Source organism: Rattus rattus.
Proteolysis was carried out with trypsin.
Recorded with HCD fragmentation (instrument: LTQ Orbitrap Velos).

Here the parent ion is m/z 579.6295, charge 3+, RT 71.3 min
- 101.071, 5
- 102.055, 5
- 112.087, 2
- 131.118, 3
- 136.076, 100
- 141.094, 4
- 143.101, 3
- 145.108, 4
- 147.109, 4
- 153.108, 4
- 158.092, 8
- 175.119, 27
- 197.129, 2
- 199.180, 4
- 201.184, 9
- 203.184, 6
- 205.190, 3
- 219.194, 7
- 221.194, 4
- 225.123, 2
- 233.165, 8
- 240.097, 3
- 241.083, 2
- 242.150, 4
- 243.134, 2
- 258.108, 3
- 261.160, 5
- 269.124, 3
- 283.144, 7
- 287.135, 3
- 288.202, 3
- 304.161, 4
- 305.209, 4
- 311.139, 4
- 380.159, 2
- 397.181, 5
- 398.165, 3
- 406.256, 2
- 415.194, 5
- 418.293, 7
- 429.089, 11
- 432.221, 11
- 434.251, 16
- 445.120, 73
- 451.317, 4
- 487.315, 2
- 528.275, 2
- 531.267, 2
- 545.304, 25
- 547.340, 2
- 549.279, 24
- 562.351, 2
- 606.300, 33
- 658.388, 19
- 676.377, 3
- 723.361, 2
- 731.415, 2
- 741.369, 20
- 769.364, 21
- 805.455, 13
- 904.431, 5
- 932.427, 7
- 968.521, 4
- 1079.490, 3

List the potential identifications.
(itraq8)-EDGYYFLLQER
Posterior probability: 99%

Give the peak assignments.
imm. Q: 101.07
imm. E: 102.06
imm. R-NH3: 112.09
imm. Y: 136.08
y1-NH3+: 158.09
y1+: 175.12
internal-FL-CO: 233.17
internal-QE-H2O: 240.10
internal-LQ: 242.15
internal-QE: 258.11
internal-FL: 261.16
internal-YF-CO: 283.14
y2-NH3+: 287.14
y2+: 304.16
cleaved tag: 305.21
internal-YF: 311.14
a1+: 406.26
y3-NH3+: 415.19
y3+: 432.22
b1+: 434.25
y4-NH3+: 528.28
b2-H2O+: 531.27
y4+: 545.30
b2+: 549.28
b3+: 606.30
y5+: 658.39
a4+: 741.37
b4+: 769.36
y6+: 805.46
a5+: 904.43
b5+: 932.43
y7+: 968.52
b6+: 1079.49

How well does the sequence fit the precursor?
Theoretical m/z 579.6314; mass error -3.3 ppm.

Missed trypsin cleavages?
None were missed.

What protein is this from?
Unconventional myosin-IXb (Myo9b, Q63358, Rattus norvegicus), residues 102 to 112.

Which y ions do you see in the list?
y1, y2, y3, y4, y5, y6 and y7.